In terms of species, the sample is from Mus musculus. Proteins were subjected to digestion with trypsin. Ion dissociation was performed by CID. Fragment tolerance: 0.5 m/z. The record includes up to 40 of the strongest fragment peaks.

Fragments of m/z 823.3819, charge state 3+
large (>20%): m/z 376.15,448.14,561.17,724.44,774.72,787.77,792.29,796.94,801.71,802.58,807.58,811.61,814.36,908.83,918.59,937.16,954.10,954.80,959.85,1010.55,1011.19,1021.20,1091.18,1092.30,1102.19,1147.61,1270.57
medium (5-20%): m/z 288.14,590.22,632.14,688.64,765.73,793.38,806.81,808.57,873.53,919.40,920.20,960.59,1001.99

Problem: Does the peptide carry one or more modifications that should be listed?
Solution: The answer is yes: a TMT 6/10/11-plex tag on the N-terminus, carbamidomethylation on C5, carbamidomethylation on C9, carbamidomethylation on C15 and carbamidomethylation on C18.

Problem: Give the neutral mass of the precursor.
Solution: 2467.124 Da, from (m/z − 1.00728) × 3.

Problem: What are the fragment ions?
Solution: 288.14 y2, 448.14 y3, 561.17 y4, 632.14 y5, 688.64 b11^2, 724.44 b12^2, 765.73 b13-H2O^2, 774.72 b13^2, 792.29 y6, 793.38 y6+i, 811.61 y14^2, 918.59 b15^2, 954.10 b16^2, 1001.99 b17-H2O^2, 1011.19 b17^2, 1091.18 b18^2 or y19^2, 1147.61 b19^2

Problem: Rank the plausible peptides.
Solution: [+229.1629]-GPESC[+57.0215]SLGC[+57.0215]AQATQC[+57.0215]ALC[+57.0215]LR (99%)

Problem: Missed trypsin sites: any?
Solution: Count: 0.

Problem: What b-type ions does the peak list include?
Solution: b11, b12, b13, b15, b16, b17 and b19.